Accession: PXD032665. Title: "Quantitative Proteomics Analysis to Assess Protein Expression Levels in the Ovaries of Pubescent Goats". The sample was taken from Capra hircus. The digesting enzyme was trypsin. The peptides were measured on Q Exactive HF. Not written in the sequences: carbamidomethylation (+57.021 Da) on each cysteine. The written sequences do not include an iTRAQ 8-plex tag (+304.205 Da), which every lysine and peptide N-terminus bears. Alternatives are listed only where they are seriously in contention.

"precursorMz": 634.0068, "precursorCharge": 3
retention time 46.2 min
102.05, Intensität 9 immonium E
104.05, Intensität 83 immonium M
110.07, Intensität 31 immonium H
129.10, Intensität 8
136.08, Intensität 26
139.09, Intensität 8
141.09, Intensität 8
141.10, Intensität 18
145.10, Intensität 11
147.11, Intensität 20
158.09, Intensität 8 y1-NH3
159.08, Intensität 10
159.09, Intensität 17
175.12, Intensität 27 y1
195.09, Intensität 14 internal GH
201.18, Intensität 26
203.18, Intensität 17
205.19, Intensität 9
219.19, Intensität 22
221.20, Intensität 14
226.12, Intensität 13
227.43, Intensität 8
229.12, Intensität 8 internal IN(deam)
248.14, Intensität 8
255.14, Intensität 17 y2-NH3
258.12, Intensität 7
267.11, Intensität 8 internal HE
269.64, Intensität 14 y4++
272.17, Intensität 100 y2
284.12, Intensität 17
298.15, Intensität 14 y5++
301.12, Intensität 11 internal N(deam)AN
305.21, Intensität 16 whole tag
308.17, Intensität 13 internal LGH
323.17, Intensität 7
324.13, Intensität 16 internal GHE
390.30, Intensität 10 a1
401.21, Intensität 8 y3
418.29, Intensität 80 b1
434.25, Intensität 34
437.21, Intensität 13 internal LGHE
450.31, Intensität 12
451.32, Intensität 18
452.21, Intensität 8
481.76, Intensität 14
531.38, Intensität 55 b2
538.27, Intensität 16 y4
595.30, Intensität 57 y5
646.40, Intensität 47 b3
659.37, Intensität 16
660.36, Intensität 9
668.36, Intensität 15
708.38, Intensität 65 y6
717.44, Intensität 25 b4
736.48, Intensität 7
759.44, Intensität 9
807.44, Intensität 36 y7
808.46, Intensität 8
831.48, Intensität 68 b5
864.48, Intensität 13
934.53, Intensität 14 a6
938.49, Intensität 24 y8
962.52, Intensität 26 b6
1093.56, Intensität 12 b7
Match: LIN(deam)ANMMVLGHEPR
Match confidence: confident, 99%
Chemical formula: C75[13C]7H138N23[15N]O23S2
Intensity explained: 68%
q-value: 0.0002
Measured neutral mass: 1898.999 Da
Order not shown by the fragments: none